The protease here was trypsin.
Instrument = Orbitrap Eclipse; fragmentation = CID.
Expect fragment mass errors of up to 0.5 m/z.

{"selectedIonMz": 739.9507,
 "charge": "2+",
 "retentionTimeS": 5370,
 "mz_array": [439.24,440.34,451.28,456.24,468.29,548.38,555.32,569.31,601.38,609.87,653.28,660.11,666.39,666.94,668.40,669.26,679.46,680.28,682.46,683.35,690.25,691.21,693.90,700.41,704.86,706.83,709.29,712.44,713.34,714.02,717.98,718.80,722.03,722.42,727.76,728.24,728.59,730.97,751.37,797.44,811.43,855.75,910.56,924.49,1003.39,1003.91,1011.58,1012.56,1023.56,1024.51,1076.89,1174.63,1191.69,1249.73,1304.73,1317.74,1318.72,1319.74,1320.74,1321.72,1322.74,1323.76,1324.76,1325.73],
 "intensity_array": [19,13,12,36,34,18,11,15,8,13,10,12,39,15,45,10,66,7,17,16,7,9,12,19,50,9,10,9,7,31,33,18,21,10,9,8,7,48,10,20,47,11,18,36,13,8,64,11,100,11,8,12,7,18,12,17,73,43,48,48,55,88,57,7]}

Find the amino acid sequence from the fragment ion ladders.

A neutral mass of 1477.887 Da follows from the precursor at m/z 739.9507 with charge 2+.

y ions: C-terminus first, starting mass water plus a proton (19.018):
y 456.24: +437.22 = a gap that this step does not resolve
y 555.32: +99.08 = V
y 668.40: +113.08 = L/I
y 797.44: +129.04 = E
y 910.56: +113.12 = L/I
y 1011.58: +101.02 = T
From the end of the y ladder to the whole peptide (MH+): 467.31 = Y with the terminal +304.21

Here is the b series, read from the N-terminus and starting from a proton (1.007):
b1 468.29: +467.28 = Y with the terminal +304.21
b2 569.31: +101.02 = T
b3 682.46: +113.15 = L/I
b4 811.43: +128.97 = E
b5 924.49: +113.06 = L/I
b6 1023.56: +99.07 = V
b8 1191.69: +168.13 = a gap that fits A + P (order open)
b9 1304.73: +113.04 = L/I
The whole peptide (MH+ - H2O) lies 156.15 above the last b ion, matching R

These steps get as far as [+304.2071]-YTLELV[gap 168.13]LR, leaving the gaps open. L stands for leucine or isoleucine, which have the same mass.

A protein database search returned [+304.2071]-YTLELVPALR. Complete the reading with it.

PA weighs 168.090, for the gap of 168.13.
Total: 1477.883 Da calculated, 1477.887 Da from the precursor.

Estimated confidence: near certain
Assignments: y4-17 = 439.24, y4 = 456.24, b1 = 468.29, y5 = 555.32, b2 = 569.31, y6 = 668.40, y6+i = 669.26, b3 = 682.46, prec-18(2+) = 730.97, y7 = 797.44, b4 = 811.43, y8 = 910.56, b5 = 924.49, y9 = 1011.58, y9+i = 1012.56, b6 = 1023.56, b6+i = 1024.51, b8 = 1191.69, b9 = 1304.73